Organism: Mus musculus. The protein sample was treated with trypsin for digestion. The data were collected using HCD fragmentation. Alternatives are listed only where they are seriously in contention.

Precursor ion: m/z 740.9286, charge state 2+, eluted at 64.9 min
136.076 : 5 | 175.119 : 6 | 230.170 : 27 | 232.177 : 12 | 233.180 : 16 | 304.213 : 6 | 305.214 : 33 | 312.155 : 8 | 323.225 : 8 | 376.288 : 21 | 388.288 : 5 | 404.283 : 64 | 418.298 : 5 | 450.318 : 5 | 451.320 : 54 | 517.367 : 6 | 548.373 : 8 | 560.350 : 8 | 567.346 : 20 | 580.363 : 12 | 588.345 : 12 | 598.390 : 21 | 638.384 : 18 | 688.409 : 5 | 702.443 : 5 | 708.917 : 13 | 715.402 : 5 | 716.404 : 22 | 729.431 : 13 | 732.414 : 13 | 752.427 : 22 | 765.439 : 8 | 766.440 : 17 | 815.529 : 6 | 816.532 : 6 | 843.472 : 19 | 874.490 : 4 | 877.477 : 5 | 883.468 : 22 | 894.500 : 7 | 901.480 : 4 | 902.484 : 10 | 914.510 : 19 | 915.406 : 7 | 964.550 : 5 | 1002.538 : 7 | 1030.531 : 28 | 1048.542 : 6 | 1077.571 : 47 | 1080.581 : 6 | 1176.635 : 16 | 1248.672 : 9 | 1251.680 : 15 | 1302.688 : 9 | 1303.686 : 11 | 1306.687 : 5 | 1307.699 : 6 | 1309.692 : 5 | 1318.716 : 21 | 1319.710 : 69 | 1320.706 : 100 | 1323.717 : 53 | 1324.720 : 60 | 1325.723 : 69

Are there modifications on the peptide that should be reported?
Yes, this peptide carries a TMTpro tag on the N-terminus and a TMTpro tag on K7.

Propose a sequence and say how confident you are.
[TMTpro]-VYANMFK[TMTpro] 0.99

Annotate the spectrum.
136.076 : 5 imm Y | 175.119 : 6 none | 230.170 : 27 none | 232.177 : 12 none | 233.180 : 16 none | 304.213 : 6 none | 305.214 : 33 intact tag | 312.155 : 8 none | 323.225 : 8 none | 376.288 : 21 a1 | 388.288 : 5 none | 404.283 : 64 b1 | 418.298 : 5 none | 450.318 : 5 none | 451.320 : 54 y1 | 517.367 : 6 none | 548.373 : 8 none | 560.350 : 8 none | 567.346 : 20 b2 | 580.363 : 12 none | 588.345 : 12 none | 598.390 : 21 y2 | 638.384 : 18 b3 | 688.409 : 5 none | 702.443 : 5 none | 708.917 : 13 none | 715.402 : 5 none | 716.404 : 22 none | 729.431 : 13 y3 | 732.414 : 13 parent-NH3²⁺ | 752.427 : 22 b4 | 765.439 : 8 none | 766.440 : 17 none | 815.529 : 6 none | 816.532 : 6 none | 843.472 : 19 y4 | 874.490 : 4 none | 877.477 : 5 none | 883.468 : 22 b5 | 894.500 : 7 none | 901.480 : 4 none | 902.484 : 10 none | 914.510 : 19 y5 | 915.406 : 7 none | 964.550 : 5 none | 1002.538 : 7 a6 | 1030.531 : 28 b6 | 1048.542 : 6 none | 1077.571 : 47 y6 | 1080.581 : 6 none | 1176.635 : 16 none | 1248.672 : 9 none | 1251.680 : 15 none | 1302.688 : 9 none | 1303.686 : 11 none | 1306.687 : 5 none | 1307.699 : 6 none | 1309.692 : 5 none | 1318.716 : 21 none | 1319.710 : 69 none | 1320.706 : 100 none | 1323.717 : 53 none | 1324.720 : 60 none | 1325.723 : 69 none

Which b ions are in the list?
b1, b2, b3, b4, b5 and b6.

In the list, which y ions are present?
y1, y2, y3, y4, y5 and y6.

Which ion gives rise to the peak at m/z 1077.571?
mz=1077.571; ion=y6; description=the last 6 residues (YANMFK), charge 1+